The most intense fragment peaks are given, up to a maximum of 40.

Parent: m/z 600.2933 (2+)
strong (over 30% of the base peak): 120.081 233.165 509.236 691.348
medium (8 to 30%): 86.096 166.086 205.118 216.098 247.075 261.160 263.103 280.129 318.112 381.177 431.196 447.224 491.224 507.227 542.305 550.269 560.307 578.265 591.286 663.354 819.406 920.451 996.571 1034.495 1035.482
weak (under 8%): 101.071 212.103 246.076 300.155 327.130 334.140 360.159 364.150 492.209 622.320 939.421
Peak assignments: 166.086: y1; 280.129: y2; 381.177: y3; 509.236: y4; 622.320: y5; 939.421: y8; 261.160: b2; 507.227: b4; 578.265: b5; 691.348: b6; 819.406: b7; 920.451: b8; 1034.495: b9; 263.103: y2-NH3; 364.150: y3-NH3; 491.224: y4-H2O; 492.209: y4-NH3; 1035.482: y9-NH3; 233.165: a2; 550.269: a5; 663.354: a6; 591.286: precursor-H2O++; 216.098: int. TN; 247.075: int. MD; 300.155: int. DAI; 318.112: int. MDA; 360.159: int. LMD; 431.196: int. LMDA; 86.096: immonium L/I; 101.071: immonium Q; 120.081: immonium F
Possible peptides: {"FLMDAIQTNF": "99%"}
PTMs: none
Formula: C55H82N12O16S
Precursor mass error: +2.3 ppm
Intensity explained: 88%
Bonds covered: 7 of 9
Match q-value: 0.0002
Protein's organism: Homo sapiens
Observed mass: 1198.572 Da
Order not fixed by the main ion series: F1-L2, M3-D4

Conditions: The biological source of the sample is Homo sapiens. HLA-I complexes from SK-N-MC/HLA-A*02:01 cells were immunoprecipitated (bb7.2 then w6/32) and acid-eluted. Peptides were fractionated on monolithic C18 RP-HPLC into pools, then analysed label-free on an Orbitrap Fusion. Experimental condition: run type: fraction series; strain: SK-N-MC expressing HLA-A*02:01; material: cells; health: Ewing sarcoma; treatment: interferon gamma; dose: 100 IU/mL; time: 24 h; extract: HLA class I peptides (bb7.2 immunoprecipitation); fraction: 1. The spectra come from peptides that were not subjected to protease digestion. Setup: Orbitrap Fusion, HCD.